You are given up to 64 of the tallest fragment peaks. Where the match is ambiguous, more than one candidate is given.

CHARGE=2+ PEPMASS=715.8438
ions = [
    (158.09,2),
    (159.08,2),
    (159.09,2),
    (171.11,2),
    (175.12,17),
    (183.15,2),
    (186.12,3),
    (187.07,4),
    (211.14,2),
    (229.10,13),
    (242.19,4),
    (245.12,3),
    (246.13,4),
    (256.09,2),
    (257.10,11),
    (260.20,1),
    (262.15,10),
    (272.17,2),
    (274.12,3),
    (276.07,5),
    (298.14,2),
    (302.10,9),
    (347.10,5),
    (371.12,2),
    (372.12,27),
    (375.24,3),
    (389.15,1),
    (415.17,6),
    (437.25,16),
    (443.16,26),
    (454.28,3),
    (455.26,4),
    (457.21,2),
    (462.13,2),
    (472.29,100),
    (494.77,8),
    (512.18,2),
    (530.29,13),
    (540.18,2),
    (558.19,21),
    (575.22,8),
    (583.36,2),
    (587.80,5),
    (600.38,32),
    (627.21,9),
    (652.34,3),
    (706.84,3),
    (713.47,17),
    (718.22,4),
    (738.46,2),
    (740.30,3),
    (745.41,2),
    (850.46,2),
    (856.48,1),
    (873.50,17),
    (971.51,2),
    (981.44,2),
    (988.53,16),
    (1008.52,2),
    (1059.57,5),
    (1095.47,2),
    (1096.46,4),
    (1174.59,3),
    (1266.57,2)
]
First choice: C[Pyro-carbamidomethyl]LDADC[Carbamidomethyl]LKPISR
Estimated confidence: medium
Lower-ranked matches: -
Measured neutral mass: 1429.673 Da
Labelled peaks:
ion	m/z
y4	472.29
y5	600.38
b3	372.12
b4	443.16
b5	558.19
y7	873.50
y6	713.47
y1	175.12
y7^2	437.25
y8	988.53
a2	229.10
y9^2	530.29
b2	257.10
y2	262.15
internal-DAD	302.10
y8^2	494.77
a4	415.17
y9	1059.57
y10^2	587.80
internal-ADC[Carbamidomethyl]	347.10
internal-DC[Carbamidomethyl]	276.07
internal-C[Carbamidomethyl]L-CO	246.13
b6	718.22
y4-NH3	455.26
internal-DA	187.07
internal-LK	242.19
y10	1174.59
internal-C[Carbamidomethyl]L	274.12
y3	375.24
parent-H2O^2	706.84
y4-H2O	454.28
y2-NH3	245.12
internal-PI-CO	183.15
b5-H2O	540.18
internal-DA-CO	159.08
y1-NH3	158.09
internal-PI	211.14
internal-DADC[Carbamidomethyl]	462.13
y5-NH3	583.36
internal-DC[Carbamidomethyl]L	389.15

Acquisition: Sample origin: Bombyx mori. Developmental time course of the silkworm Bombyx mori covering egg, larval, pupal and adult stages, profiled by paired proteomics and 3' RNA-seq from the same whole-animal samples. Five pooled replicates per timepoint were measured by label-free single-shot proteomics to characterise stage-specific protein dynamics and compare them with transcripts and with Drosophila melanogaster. The proteins were cleaved with trypsin. MS2 spectra: HCD, acquired on Orbitrap Exploris 480.